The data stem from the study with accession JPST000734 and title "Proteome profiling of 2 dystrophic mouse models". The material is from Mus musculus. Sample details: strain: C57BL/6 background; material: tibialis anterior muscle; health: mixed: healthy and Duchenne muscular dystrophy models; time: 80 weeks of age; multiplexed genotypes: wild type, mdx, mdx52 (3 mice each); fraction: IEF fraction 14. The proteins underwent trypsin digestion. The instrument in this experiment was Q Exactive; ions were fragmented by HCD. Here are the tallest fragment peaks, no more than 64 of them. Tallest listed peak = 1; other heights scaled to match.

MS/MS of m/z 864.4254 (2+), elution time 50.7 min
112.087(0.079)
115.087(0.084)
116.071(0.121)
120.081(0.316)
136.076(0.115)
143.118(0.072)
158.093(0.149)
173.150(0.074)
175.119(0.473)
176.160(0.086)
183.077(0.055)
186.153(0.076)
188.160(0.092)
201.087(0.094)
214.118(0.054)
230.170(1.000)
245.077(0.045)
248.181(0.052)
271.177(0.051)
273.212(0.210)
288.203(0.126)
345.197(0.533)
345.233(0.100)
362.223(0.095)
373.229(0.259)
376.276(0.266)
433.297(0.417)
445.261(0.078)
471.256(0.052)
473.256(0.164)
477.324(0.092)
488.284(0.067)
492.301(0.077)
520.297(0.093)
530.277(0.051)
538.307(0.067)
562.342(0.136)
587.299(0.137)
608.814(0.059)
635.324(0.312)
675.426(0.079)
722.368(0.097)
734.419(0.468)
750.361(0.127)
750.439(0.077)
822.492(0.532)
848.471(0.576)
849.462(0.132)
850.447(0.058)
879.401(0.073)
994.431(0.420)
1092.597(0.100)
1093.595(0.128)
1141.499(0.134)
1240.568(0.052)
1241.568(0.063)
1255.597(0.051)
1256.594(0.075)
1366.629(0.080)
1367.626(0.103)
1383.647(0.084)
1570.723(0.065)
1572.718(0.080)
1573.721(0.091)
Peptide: (+229.16)-DQGGYEDFVE(+14.02)GLR
Probability correct: 90%
Theoretical neutral mass: 1726.8365 Da
Matched intensity: 50%
Bonds covered: 11 of 12
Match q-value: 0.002
Organism: Mus musculus
Stretches of unproven order: E10-G11
Annotation:
cleaved tag 230.170
b1 345.197
y1 175.119
y6 734.419
b7 994.431
immonium F 120.081
b2 473.256
y1-NH3 158.093
b4 587.299
b8 1141.499
b5 750.361
y2 288.203
immonium Y 136.076
y12-NH3 iso1 1367.626
a5 722.368
y12-NH3 1366.629
immonium R-NH3 112.087
a2 445.261
y11 iso1 1256.594
b6 879.401
y4 488.284
b9 iso1 1241.568
y4-NH3 471.256
b9 1240.568
y11 1255.597
b3 530.277
y2-NH3 271.177